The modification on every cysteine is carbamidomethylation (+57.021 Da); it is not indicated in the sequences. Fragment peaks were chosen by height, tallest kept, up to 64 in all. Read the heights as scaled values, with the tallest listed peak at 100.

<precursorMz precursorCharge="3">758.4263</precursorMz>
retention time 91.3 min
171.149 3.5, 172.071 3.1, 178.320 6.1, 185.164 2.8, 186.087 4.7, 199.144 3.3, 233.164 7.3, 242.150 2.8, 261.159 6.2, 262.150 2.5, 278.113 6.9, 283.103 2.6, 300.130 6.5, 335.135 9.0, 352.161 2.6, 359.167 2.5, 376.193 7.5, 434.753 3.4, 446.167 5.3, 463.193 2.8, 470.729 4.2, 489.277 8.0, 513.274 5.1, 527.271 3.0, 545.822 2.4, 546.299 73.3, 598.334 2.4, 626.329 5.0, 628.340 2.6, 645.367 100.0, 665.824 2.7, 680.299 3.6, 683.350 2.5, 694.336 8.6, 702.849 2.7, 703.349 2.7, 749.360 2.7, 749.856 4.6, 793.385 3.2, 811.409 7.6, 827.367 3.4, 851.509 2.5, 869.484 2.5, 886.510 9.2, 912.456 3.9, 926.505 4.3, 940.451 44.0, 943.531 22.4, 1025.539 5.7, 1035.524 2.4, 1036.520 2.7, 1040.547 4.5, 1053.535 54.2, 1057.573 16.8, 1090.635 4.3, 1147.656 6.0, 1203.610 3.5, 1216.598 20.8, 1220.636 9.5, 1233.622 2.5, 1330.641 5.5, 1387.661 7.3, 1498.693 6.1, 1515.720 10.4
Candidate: VVLQAQSGETLGPAALNQIHVK, 60%
Assignments:
171.149 3.5 = a2, 172.071 3.1 = unknown, 178.320 6.1 = unknown, 185.164 2.8 = unknown, 186.087 4.7 = unknown, 199.144 3.3 = b2, 233.164 7.3 = unknown, 242.150 2.8 = unknown, 261.159 6.2 = unknown, 262.150 2.5 = unknown, 278.113 6.9 = unknown, 283.103 2.6 = unknown, 300.130 6.5 = unknown, 335.135 9.0 = unknown, 352.161 2.6 = unknown, 359.167 2.5 = unknown, 376.193 7.5 = unknown, 434.753 3.4 = unknown, 446.167 5.3 = unknown, 463.193 2.8 = unknown, 470.729 4.2 = unknown, 489.277 8.0 = unknown, 513.274 5.1 = unknown, 527.271 3.0 = unknown, 545.822 2.4 = y10²⁺, 546.299 73.3 = unknown, 598.334 2.4 = unknown, 626.329 5.0 = unknown, 628.340 2.6 = unknown, 645.367 100.0 = unknown, 665.824 2.7 = unknown, 680.299 3.6 = unknown, 683.350 2.5 = unknown, 694.336 8.6 = unknown, 702.849 2.7 = unknown, 703.349 2.7 = unknown, 749.360 2.7 = unknown, 749.856 4.6 = unknown, 793.385 3.2 = unknown, 811.409 7.6 = unknown, 827.367 3.4 = unknown, 851.509 2.5 = y7, 869.484 2.5 = unknown, 886.510 9.2 = unknown, 912.456 3.9 = unknown, 926.505 4.3 = unknown, 940.451 44.0 = unknown, 943.531 22.4 = unknown, 1025.539 5.7 = unknown, 1035.524 2.4 = unknown, 1036.520 2.7 = unknown, 1040.547 4.5 = unknown, 1053.535 54.2 = unknown, 1057.573 16.8 = unknown, 1090.635 4.3 = y10, 1147.656 6.0 = y11, 1203.610 3.5 = unknown, 1216.598 20.8 = unknown, 1220.636 9.5 = unknown, 1233.622 2.5 = unknown, 1330.641 5.5 = unknown, 1387.661 7.3 = unknown, 1498.693 6.1 = unknown, 1515.720 10.4 = unknown
Likely interfering peptide: LFVEHGQEIYNGQIVGLNSR, charge 3, m/z 758.40; its peaks: 261.159 -> b2 | 262.150 -> y2 | 376.193 -> y3 | 489.277 -> y4 | 546.299 -> y5 | 626.329 -> b5 | 645.367 -> y6 | 683.350 -> b6 | 811.409 -> b7 | 886.510 -> y8 | 940.451 -> b8 | 943.531 -> y9 | 1053.535 -> b9 | 1057.573 -> y10 | 1216.598 -> b10 | 1220.636 -> y11 | 1330.641 -> b11 | 1387.661 -> b12 | 1515.720 -> b13

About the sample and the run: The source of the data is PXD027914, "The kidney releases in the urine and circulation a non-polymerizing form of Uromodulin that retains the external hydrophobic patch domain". Conditions of this sample: organism: Homo sapiens; method: Orbitrap Fusion Lumos, trypsin digest, EThcD. The sample was digested using trypsin. The fragments were produced by HCD.